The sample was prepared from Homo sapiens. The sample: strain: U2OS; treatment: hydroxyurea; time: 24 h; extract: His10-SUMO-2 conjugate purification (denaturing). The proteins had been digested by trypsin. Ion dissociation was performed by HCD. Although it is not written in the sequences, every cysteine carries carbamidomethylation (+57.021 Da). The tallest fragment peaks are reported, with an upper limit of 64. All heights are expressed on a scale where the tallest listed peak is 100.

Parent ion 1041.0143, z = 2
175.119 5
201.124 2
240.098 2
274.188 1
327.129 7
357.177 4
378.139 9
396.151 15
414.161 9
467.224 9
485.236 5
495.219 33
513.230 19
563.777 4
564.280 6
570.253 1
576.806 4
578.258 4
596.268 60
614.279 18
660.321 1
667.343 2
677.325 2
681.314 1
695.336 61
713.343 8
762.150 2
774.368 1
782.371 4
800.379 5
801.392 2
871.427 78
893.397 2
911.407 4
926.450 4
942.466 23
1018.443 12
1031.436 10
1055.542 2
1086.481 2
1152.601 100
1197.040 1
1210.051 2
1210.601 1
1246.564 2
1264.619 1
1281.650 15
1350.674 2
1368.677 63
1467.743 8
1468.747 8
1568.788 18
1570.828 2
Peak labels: {"175.119": "y(1)", "274.188": "y(2)", "660.321": "y(5)", "774.368": "y(6)", "871.427": "y(7)", "942.466": "y(8)", "1055.542": "y(9)", "1152.601": "y(10)", "576.806": "y(10)²⁺", "1281.650": "y(11)", "1368.677": "y(12)", "1467.743": "y(13)", "1568.788": "y(14)", "240.098": "b(2)", "327.129": "b(3)", "414.161": "b(4)", "513.230": "b(5)", "614.279": "b(6)", "713.343": "b(7)", "800.379": "b(8)", "1210.601": "b(12)", "1264.619": "y(11)-NH3", "1350.674": "y(12)-H2O", "396.151": "b(4)-H2O", "495.219": "b(5)-H2O", "596.268": "b(6)-H2O", "695.336": "b(7)-H2O", "782.371": "b(8)-H2O", "911.407": "b(9)-H2O", "485.236": "a(5)", "201.124": "int VT", "1468.747": "y(13)+i"}
Potential peptides: {"(pyro)-QQSSVTVSEPLAPNQEEVR": "secure"}
Modified residues: cyclisation to pyroglutamate on the N-terminus; Molecular formula: C87H141N25O34; Matched intensity: 88%; Bonds covered: 15 of 18